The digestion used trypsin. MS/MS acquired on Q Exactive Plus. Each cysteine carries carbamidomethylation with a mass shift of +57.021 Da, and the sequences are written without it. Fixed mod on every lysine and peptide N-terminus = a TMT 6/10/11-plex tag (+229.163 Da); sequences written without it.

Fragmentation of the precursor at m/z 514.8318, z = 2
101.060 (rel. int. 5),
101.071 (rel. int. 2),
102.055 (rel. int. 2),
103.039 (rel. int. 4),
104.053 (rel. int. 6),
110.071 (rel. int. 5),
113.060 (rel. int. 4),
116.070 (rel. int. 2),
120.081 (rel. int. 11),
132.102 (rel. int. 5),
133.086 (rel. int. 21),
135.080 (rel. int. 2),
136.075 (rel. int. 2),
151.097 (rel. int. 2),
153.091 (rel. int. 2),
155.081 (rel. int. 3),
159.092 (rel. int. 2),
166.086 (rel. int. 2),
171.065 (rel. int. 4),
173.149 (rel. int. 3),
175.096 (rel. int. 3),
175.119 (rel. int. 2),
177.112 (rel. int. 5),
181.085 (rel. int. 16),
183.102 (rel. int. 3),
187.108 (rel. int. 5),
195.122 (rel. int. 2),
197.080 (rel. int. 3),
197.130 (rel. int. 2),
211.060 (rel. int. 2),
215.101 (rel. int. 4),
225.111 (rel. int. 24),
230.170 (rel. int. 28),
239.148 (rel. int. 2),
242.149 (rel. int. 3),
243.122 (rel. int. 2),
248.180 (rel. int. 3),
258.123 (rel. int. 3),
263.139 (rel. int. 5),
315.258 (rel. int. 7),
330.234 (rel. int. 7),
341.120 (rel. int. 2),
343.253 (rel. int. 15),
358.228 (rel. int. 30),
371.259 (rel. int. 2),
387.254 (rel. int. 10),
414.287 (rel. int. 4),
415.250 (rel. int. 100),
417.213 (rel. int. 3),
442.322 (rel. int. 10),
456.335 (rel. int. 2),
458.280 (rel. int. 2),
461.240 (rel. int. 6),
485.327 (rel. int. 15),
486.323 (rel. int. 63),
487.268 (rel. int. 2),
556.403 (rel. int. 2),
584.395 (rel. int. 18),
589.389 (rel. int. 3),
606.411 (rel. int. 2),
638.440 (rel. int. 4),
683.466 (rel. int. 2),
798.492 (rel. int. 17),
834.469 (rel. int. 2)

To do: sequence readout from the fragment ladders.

Given a precursor m/z of 514.8318 and a charge of 2+, the neutral mass equals 1027.649 Da.

b ladder (N-terminus first), start = proton (1.007):
b1 343.253: +342.246 = L/I with the terminal +229.16
b2 414.287: +71.034 = A
b3 485.327: +71.040 = A
b4 584.395: +99.068 = V
b5 683.466: +99.071 = V
b6 798.492: +115.026 = D
Difference between MH+ less water and the last b ion: 212.15 = a gap (could be L/I + V, in either order)

From these steps alone: LAAVVD<gap 212.15>. Each L may be isoleucine.

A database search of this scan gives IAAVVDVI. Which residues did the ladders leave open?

212.15: VI, 212.152 by calculation
The whole peptide comes to 1027.648 Da, against 1027.649 measured.

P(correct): 99%
Interpreted peaks: y1 132.102 | tag ion 230.170 | a1 315.258 | b1 343.253 | b2 414.287 | b3 485.327 | a4 556.403 | b4 584.395 | b5 683.466 | b6 798.492